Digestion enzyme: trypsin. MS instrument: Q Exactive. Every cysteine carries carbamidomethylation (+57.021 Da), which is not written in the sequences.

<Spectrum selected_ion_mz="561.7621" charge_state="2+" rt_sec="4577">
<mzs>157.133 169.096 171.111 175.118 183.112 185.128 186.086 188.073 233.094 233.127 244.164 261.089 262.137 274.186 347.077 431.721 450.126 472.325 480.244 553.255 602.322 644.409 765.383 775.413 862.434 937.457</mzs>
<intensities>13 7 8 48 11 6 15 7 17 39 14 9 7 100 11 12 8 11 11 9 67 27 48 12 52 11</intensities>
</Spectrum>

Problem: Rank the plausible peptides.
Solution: MEPYGGVDVR 0.90

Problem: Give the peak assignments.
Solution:
- y1, 175.118
- y2, 274.186
- y6, 602.322
- y7, 765.383
- y8, 862.434
- y8²⁺, 431.721
- b2, 261.089
- a2, 233.094

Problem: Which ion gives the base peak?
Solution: m/z 274.186 is y2: the last 2 residues (VR), charge 1+.